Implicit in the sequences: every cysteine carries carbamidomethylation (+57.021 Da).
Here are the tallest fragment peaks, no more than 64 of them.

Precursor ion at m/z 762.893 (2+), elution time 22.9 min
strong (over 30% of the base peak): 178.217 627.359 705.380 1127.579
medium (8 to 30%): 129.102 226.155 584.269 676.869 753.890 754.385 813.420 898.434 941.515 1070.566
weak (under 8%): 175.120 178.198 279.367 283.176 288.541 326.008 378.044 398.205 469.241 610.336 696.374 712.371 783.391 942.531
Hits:
* DGPKGEKGEPGQGLR [very strong, 99%]
Molecular formula: C63H105N21O23
Matched intensity: 83%
Backbone bonds with an ion: 8 of 14
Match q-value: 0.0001
Residues whose order the peaks leave open: P3-K4, G8-E9, P10-L14
Fragment annotation:
705.380,y14^2
627.359,y6
1127.579,y11
813.420,y8
754.385,parent-NH3^2
941.515,y9
753.890,parent-H2O^2
226.155,int PK
898.434,b9
676.869,y13^2
1070.566,y10
584.269,b6
175.120,y1
712.371,b7
398.205,b4
696.374,y14-H2O^2
283.176,int GPK
610.336,y6-NH3

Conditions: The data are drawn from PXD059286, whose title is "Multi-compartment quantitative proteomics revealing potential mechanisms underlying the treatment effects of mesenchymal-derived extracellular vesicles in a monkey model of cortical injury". The sample derives from Macaca mulatta. Experimental condition: material: depleted plasma; health: cortical injury of primary motor cortex; time: 14 days after injury (before second infusion). Proteins were cut into peptides with trypsin. Instrument = Orbitrap Fusion Lumos; fragmentation = HCD.